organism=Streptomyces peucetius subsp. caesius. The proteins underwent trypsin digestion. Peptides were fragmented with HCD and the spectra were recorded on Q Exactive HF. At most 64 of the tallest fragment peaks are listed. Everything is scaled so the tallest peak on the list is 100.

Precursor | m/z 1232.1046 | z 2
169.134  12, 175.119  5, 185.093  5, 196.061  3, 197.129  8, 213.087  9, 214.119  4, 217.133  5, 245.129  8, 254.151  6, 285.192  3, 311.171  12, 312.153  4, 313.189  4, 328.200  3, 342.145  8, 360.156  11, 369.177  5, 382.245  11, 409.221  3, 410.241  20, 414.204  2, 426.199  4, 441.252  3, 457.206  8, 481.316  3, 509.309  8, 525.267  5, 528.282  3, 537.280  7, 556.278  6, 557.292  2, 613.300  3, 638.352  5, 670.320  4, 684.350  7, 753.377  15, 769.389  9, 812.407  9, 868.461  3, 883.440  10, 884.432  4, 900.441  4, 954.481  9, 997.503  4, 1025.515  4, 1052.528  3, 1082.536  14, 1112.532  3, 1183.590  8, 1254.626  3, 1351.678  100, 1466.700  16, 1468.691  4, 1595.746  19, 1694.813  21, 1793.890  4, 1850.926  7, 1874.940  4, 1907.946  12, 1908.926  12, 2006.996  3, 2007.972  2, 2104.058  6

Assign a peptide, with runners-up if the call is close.
DPFPVGGVVEDPATGAAAGAFGAYAR, 0.99

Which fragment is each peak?
ion	m/z
internal PV-28	169.13
y1	175.12
a2	185.09
internal PV	197.13
b2	213.09
internal VGG	214.12
internal PF-28	217.13
internal PF	245.13
internal PVG	254.15
internal PVGG	311.17
internal VGGV	313.19
b3-18	342.15
b3	360.16
y3	409.22
internal PVGGV	410.24
internal PFPV	441.25
b4	457.21
internal PVGGVV	509.31
a5	528.28
y5	537.28
b5	556.28
b6	613.30
b7	670.32
y6	684.35
b8	769.39
y8	812.41
b9	868.46
y9	883.44
y10	954.48
b10	997.50
y11	1025.52
y23^2	1052.53
y12	1082.54
b11	1112.53
y13	1183.59
y14	1254.63
y15	1351.68
y16	1466.70
y17	1595.75
y18	1694.81
y19	1793.89
y20	1850.93
y21	1907.95
b21-18	1908.93
y22	2007.00
y23	2104.06